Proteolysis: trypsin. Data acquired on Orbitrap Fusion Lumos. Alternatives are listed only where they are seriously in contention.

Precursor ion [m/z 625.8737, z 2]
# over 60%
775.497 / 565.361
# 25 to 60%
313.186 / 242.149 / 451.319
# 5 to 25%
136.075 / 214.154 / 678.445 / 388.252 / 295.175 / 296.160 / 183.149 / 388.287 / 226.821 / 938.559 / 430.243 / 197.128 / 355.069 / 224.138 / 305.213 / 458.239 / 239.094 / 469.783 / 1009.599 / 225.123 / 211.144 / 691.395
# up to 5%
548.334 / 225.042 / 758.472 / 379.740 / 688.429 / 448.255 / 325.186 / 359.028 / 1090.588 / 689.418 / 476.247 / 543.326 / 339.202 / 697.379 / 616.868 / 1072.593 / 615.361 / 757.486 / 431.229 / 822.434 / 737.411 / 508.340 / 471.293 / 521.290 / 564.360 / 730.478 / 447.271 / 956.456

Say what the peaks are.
{"136.075": "imm(Y)", "183.149": "internal PI-CO", "211.144": "internal PI", "214.154": "a2+", "224.138": "b2-H2O+", "225.123": "b2-NH3+", "242.149": "b2+", "295.175": "b3-H2O+", "296.160": "b3-NH3+", "305.213": "intact tag", "313.186": "b3+", "325.186": "internal PIN", "379.740": "y4-NH3++", "388.252": "y4++", "448.255": "a4+", "451.319": "y1+", "458.239": "b4-H2O+", "469.783": "y5++", "476.247": "b4+", "548.334": "y2-NH3+", "565.361": "y2+", "616.868": "precursor-H2O++", "678.445": "y3+", "757.486": "y4-H2O+", "758.472": "y4-NH3+", "775.497": "y4+", "938.559": "y5+", "1009.599": "y6+"}

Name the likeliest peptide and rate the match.
- QLAYPINK(tmtpro): high, 99%